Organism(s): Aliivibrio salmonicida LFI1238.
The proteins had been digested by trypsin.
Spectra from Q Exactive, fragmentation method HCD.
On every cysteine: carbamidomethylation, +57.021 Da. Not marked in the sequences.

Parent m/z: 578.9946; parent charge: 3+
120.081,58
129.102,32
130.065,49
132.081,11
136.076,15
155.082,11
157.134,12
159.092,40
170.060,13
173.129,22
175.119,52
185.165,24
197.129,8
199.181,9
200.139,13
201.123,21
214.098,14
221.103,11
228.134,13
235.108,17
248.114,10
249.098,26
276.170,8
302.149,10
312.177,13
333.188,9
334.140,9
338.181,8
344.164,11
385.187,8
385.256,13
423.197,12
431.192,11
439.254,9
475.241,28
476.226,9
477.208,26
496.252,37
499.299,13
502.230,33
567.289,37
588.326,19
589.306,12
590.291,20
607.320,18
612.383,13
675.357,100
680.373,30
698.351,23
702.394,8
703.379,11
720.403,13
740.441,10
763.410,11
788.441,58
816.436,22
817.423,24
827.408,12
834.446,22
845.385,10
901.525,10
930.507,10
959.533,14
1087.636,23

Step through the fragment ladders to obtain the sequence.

Precursor (3+) at m/z 578.9946: neutral mass 1733.962 Da.

y ions read from the C-terminal end; the starting point is water plus a proton (19.018):
y1 175.119: +156.101 = R
y2 312.177: +137.058 = H
y3 475.241: +163.064 = Y
y4 588.326: +113.085 = L/I
y5 675.357: +87.031 = S
y6 788.441: +113.084 = L/I
y7 901.525: +113.084 = L/I
Delta mass, final y ion to intact peptide (MH+): 833.44 = a gap of unknown composition

Stepping through the b ions from the N-terminus, beginning from a proton (1.007):
b 607.320: +606.313 = a gap of unknown composition
b 720.403: +113.083 = L/I
b 834.446: +114.043 = N

From these steps alone: <606.313>LNLLSLYHR. L = Leu or Ile.

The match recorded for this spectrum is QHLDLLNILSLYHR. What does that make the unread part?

606.313: QHLDL, 606.313 by calculation
Whole peptide: calculated 1733.958 Da, measured 1733.962.

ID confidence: very high
What each peak is:
mz,ion
136.076,immonium Y
173.129,int. LS-CO
175.119,y1
200.139,int. LN-CO
201.123,int. LS
228.134,int. LN
248.114,b2-H2O
249.098,b2-NH3
312.177,y2
338.181,y5^2
475.241,y3
476.226,b4-H2O
477.208,b4-NH3
588.326,y4
589.306,b5-H2O
590.291,b5-NH3
607.320,b5
675.357,y5
702.394,b6-H2O
703.379,b6-NH3
720.403,b6
788.441,y6
816.436,b7-H2O
817.423,b7-NH3
834.446,b7
901.525,y7
930.507,b8-NH3
Further peaks fit a co-eluting peptide: LVPGFEAPVM[+15.9949]LAYSAR/3 at m/z 579.64, with y3 333.188, y4 496.252, y5 567.289, y6 680.373, y7 827.408